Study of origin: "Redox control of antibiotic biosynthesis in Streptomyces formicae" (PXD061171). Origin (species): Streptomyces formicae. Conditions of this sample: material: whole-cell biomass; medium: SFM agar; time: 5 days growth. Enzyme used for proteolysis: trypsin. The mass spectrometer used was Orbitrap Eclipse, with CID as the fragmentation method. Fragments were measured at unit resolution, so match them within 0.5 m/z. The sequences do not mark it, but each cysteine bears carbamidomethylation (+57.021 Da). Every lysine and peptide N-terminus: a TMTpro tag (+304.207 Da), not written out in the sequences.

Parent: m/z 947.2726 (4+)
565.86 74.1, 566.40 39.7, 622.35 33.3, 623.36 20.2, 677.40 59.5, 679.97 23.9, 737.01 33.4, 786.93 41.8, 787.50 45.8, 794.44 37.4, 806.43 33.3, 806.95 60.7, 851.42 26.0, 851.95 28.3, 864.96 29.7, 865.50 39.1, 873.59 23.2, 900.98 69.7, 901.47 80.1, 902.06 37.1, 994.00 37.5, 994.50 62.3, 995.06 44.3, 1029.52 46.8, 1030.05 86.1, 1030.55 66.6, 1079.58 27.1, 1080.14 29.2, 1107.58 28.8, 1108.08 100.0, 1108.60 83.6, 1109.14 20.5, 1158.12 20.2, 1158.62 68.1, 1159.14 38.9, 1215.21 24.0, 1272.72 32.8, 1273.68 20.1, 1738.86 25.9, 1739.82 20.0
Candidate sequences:
- ITSAPVADALDLTGVASVVDIGGGQGHLVHTLLER (fairly confident)
Modifications: only the fixed ones
Calculated monoisotopic mass: 3785.0648 Da
Cleavages seen: 10 of 34
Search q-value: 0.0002
Protein: O-methyltransferase (KY5_6672c, A0A291QIR9)
Position in protein: 163-197
Species: Streptomyces formicae
Measured neutral mass: 3785.061 Da
Residues whose order the peaks leave open: I1-A4, P5-V6, A7-D11, S17-V18, D20-R35
Fragment matches:
677.40: b4
679.97: b11(2+)
851.95: y16(2+)
864.96: b15(2+)
873.59: b6
901.47: y17(2+)
994.50: y19(2+)
1030.05: y20(2+)
1079.58: y21(2+)
1108.08: y22(2+)
1158.62: y23(2+)